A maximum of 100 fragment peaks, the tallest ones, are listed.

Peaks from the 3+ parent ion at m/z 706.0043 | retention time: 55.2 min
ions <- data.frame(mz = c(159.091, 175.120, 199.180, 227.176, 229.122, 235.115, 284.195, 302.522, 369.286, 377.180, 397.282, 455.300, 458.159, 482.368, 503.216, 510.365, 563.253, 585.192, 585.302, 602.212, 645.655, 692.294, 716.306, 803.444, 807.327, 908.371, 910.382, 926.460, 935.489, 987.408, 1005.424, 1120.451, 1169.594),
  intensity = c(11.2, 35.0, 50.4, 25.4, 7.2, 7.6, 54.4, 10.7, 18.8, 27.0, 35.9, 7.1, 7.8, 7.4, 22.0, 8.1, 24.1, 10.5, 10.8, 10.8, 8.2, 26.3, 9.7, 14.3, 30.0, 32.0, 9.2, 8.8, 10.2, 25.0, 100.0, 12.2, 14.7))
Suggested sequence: IIGLLGSNNNDPTDEWSDR (99%)
Modified residues: none
Molecular formula: C89H138N26O34
Monoisotopic mass: 2114.9869 Da
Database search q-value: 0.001
Protein match: VWFD domain-containing protein (CAUS1442_LOCUS2812, A0A7R9WQ56)
Residues: 916-934
Taxon: Craspedostauros australis
Order not shown by the fragments: G6-N10, S17-D18
Interpreted peaks: imm(W) = 159.09, y1 = 175.12, a2 = 199.18, b2 = 227.18, b3 = 284.20, a4 = 369.29, y3 = 377.18, b4 = 397.28, internal NNND = 458.16, a5 = 482.37, y8++ = 503.22, b5 = 510.37, y4 = 563.25, y5 = 692.29, y6 = 807.33, y7 = 908.37, y8-H2O = 987.41, y8 = 1005.42, y9 = 1120.45

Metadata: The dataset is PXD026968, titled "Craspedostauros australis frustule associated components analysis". The analysed material came from Craspedostauros australis. Urea/DTT frustule extract or anion-exchange purified FACs run on 6% SDS-PAGE, bands or gel pieces excised, in-gel trypsin digest; nanoLC C18 (30 or 90 min gradient) on Q Exactive HF, DDA. Sample details: material: frustule (cell wall) extract. Proteins were proteolysed with trypsin. Data were collected on Q Exactive HF.